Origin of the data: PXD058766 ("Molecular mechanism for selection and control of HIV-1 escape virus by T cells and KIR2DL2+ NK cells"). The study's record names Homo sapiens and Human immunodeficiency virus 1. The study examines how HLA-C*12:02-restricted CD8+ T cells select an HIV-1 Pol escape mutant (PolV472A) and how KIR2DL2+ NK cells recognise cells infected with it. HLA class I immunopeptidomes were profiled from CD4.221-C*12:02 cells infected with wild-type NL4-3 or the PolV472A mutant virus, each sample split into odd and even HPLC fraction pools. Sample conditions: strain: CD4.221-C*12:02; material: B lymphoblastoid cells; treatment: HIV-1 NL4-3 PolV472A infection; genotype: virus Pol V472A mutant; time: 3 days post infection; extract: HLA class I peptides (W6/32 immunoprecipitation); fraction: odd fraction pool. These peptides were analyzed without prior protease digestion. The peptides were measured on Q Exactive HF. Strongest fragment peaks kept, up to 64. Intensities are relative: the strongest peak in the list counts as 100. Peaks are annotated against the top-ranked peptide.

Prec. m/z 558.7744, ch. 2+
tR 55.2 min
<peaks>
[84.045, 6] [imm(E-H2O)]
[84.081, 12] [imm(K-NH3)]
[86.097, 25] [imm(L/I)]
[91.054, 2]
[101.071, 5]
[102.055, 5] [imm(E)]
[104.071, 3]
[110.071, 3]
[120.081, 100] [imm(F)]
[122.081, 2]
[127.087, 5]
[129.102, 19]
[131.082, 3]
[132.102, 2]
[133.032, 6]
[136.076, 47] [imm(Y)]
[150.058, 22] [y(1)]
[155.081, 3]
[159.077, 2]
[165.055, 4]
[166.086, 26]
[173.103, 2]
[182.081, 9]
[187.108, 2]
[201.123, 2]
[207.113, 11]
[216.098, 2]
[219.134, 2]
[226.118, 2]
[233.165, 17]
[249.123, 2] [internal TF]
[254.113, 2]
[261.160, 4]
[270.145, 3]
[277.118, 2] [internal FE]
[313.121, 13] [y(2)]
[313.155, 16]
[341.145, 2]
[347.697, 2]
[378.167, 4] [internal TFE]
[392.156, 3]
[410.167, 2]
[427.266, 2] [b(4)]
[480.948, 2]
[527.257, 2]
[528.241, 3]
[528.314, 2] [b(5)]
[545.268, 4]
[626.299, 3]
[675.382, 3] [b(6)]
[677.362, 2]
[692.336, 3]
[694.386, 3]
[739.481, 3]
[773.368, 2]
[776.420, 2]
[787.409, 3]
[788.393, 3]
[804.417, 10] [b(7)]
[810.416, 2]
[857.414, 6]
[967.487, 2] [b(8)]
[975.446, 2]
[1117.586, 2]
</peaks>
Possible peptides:
#1 KANITFEYM [99%]
Molecular formula: C51H77N11O15S
Precursor mass error: +1.9 ppm
Explained intensity: 55%
Backbone bonds with an ion: 5 of 8
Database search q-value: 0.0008
Source protein: Eukaryotic translation initiation factor 3 subunit H (EIF3H, O15372)
Taxon: Homo sapiens